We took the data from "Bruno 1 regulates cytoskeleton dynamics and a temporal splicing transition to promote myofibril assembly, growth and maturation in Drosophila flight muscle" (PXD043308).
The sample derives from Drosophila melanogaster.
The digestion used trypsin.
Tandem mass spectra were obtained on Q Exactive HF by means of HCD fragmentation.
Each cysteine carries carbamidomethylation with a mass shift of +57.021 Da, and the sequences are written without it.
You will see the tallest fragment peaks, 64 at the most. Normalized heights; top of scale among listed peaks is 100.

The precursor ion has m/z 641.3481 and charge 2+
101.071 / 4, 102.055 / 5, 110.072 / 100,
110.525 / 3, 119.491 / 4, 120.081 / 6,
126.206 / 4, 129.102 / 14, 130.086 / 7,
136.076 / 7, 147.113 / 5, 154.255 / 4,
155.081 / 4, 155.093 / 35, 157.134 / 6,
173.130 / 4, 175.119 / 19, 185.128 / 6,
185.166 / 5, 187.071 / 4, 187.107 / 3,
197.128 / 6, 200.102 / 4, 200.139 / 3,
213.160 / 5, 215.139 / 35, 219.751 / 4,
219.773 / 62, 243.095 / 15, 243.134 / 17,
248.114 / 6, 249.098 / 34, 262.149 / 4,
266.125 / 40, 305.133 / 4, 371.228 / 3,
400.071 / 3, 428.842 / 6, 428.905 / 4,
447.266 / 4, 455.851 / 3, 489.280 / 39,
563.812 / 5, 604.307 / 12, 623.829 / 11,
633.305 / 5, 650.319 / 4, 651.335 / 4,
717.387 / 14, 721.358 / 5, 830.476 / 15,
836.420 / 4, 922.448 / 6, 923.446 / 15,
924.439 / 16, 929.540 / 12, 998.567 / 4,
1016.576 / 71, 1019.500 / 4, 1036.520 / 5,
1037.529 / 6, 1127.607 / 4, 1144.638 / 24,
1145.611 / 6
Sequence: HQSVLLDLSNR, 0.99
Chemical formula: C54H92N18O18
Theoretical neutral mass: 1280.6837 Da
Share of listed intensity explained: 52%
Backbone bonds with an ion: 8 of 10
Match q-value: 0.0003
Source protein: LD23292p (Mcr, Q9VLT3)
Taxon: Drosophila melanogaster
Observed mass: 1280.682 Da
Order taken from the database: L8-N10
Marked peaks: immonium Q 101.071 | immonium H 110.072 | y1 175.119 | internal-VL-CO 185.166 | internal-SV 187.107 | internal-VL 213.160 | b2-H2O 248.114 | b2-NH3 249.098 | b2 266.125 | y4 489.280 | y10-H2O++ 563.812 | y5 604.307 | y6 717.387 | y7 830.476 | y8 929.540 | y9-H2O 998.567 | y9 1016.576 | y10-NH3 1127.607 | y10 1144.638